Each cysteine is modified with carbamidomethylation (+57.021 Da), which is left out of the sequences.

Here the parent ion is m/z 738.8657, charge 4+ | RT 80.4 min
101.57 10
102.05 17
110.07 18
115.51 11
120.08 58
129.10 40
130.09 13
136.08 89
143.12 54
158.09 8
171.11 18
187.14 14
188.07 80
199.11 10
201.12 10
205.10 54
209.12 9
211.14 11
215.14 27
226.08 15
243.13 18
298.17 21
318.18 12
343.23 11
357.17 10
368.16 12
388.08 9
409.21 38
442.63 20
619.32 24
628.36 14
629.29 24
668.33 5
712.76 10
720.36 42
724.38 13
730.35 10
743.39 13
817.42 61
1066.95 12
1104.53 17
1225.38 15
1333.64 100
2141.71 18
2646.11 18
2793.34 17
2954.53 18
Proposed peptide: LPTAMDLPDLHELFIENADPTGPFGNK
Estimated confidence: fairly high
Precursor error: -1.3 ppm; Intensity explained: 41%; Bonds covered: 7 of 26; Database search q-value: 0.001; From protein: Aldehyde oxidase/xanthine dehydrogenase a/b hammerhead domain-containing protein (HMPREF9195_01260, A0AA87TGM8); Residues: 689-715; Neutral mass: 2951.434 Da; Order taken from the database: L1-P2, T3-D6, L7-E12, L13-D19, G22-F24, G25-K27
Ion assignments: 318.18 = y3, 619.32 = y6, 720.36 = y7, 817.42 = y8, 409.21 = y8++, 211.14 = b2, 629.29 = b6, 1333.64 = b12, 129.10 = y1-H2O, 130.09 = y1-NH3, 357.17 = internal IEN, 102.05 = Imm-E, 110.07 = Imm-H, 120.08 = Imm-F

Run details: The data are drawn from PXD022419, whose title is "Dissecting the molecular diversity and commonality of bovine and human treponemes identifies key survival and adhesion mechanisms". The sample: material: cell pellet. The protease here was trypsin. Spectra from Q Exactive.